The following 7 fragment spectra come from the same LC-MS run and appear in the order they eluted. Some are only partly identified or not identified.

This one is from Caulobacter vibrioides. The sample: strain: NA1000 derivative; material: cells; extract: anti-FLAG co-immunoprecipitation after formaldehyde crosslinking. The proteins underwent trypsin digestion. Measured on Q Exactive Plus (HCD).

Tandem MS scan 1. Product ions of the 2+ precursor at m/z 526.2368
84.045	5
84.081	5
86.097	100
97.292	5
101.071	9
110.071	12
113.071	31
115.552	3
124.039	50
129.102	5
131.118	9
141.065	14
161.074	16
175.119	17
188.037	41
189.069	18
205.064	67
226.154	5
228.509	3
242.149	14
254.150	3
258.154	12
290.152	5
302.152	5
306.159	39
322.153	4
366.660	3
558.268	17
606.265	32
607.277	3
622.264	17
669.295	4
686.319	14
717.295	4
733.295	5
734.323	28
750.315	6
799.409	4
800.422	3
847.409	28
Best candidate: GM(+15.99)IQGQDMR, 99%
Modified residues: oxidation on M2 | Observed mass: 1050.459 Da
Identified fragments: 175.119 is y1; 306.159 is y2; 606.265 is y5; 734.323 is y6; 847.409 is y7; 205.064 is b2; 717.295 is y6-17; 141.065 is b2-64; 254.150 is b3-64; 290.152 is a3; 242.149 is int. IQ; 84.045 is imm(Q-17); 86.097 is imm(L/I); 101.071 is imm(Q)

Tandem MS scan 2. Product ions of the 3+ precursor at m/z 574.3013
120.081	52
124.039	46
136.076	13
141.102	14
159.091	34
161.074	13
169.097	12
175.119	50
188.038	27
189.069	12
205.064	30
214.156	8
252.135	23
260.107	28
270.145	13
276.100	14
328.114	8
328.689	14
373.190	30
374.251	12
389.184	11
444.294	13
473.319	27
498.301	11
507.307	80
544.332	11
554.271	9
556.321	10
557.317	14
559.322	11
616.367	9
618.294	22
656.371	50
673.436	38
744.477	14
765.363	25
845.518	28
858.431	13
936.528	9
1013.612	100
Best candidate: GM(+15.99)MQLMPATASLVARK, 75% or GMM(+15.99)QLMPATASLVARK, 10% or GMMQLM(+15.99)PATASLVARK, 5%
The doubt is over which residue is modified.
Observed mass: 1719.882 Da
Identified fragments for the first candidate: 374.251 is y3; 473.319 is y4; 673.436 is y6; 744.477 is y7; 845.518 is y8; 1013.612 is y10; 507.307 is y10(2+); 205.064 is b2; 498.301 is y10-18(2+); 252.135 is int. PAT-18; 270.145 is int. PAT; 373.190 is int. MQL
Looks chimeric with: KGDMSVFVSDPDGLVR (3+, m/z 574.62): 175.119 is y1; 444.294 is y4; 559.322 is y5; 618.294 is b6; 656.371 is y6; 765.363 is b7; 858.431 is y8

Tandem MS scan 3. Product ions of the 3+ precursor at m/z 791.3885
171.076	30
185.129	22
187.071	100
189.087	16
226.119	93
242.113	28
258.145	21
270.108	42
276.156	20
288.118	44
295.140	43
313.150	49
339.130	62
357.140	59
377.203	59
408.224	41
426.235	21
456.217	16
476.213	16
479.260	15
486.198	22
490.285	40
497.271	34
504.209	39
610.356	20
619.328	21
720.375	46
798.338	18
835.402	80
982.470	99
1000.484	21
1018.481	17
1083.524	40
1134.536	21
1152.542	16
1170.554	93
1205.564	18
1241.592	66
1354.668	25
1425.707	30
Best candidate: DATSFPQSIALASTFDTELTEK, 99%
Modified residues: none | Observed mass: 2371.144 Da
Identified fragments: 276.156 is y2; 377.203 is y3; 490.285 is y4; 619.328 is y5; 720.375 is y6; 835.402 is y7; 982.470 is y8; 1083.524 is y9; 1170.554 is y10; 1241.592 is y11; 1354.668 is y12; 1425.707 is y13; 187.071 is b2; 288.118 is b3; 1018.481 is b10; 258.145 is y2-18; 1152.542 is y10-18; 270.108 is b3-18; 357.140 is b4-18; 504.209 is b5-18; 171.076 is int. TS-18; 185.129 is int. IA; 189.087 is int. TS; 226.119 is int. PQ; 295.140 is int. PQS-18; 313.150 is int. PQS; 426.235 is int. PQSI; 497.271 is int. PQSIA; 610.356 is int. PQSIAL

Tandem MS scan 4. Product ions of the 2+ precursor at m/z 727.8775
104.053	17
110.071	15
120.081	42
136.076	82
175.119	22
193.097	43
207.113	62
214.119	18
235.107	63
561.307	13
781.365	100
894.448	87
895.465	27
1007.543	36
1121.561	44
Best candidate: AYVNLLGAFMAER, 99%
Modified residues: none | Observed mass: 1453.740 Da
Identified fragments: 175.119 is y1; 781.365 is y7; 894.448 is y8; 235.107 is b2; 561.307 is b5; 207.113 is a2; 214.119 is int. VN; 104.053 is imm(M); 120.081 is imm(F); 136.076 is imm(Y)

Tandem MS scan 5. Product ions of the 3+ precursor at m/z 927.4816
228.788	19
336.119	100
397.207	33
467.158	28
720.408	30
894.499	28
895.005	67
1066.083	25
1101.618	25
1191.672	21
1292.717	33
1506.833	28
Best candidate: YGDMIAVAGDPLADVTTLEKPVFVMK, 90%
Modified residues: none | Observed mass: 2779.423 Da
Identified fragments: 720.408 is y6; 1191.672 is y10; 1292.717 is y11; 1506.833 is y13; 894.499 is y16(2+); 336.119 is b3; 467.158 is b4; 397.207 is int. DPLA

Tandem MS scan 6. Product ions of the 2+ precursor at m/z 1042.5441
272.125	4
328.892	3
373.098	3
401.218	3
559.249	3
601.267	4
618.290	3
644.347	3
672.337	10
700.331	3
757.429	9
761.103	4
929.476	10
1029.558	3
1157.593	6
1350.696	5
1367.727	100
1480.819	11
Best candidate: GVDFNALPIEVGDILQNNR, 90%
Modified residues: none | Observed mass: 2083.074 Da
Identified fragments: 644.347 is y5; 757.429 is y6; 929.476 is y8; 1157.593 is y10; 1367.727 is y12; 1480.819 is y13; 272.125 is b3; 1350.696 is y12-17; 700.331 is b7-17

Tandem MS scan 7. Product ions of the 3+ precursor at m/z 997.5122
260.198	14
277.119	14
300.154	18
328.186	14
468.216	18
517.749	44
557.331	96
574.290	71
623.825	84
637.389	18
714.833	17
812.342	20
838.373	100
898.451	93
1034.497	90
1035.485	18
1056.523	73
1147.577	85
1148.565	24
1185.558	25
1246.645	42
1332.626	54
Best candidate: HSALQDGEPVIVLDAIFEGTPDEPEAIK, 90%
Modified residues: none | Observed mass: 2989.515 Da
Identified fragments: 260.198 is y2; 557.331 is y5; 898.451 is y8; 1056.523 is y10; 1185.558 is y11; 1332.626 is y12; 838.373 is b8; 468.216 is b9(2+); 1034.497 is b10; 517.749 is b10(2+); 1147.577 is b11; 574.290 is b11(2+); 1246.645 is b12; 623.825 is b12(2+); 277.119 is int. FE; 300.154 is int. LDA; 328.186 is int. VLD; 637.389 is int. PVIVLD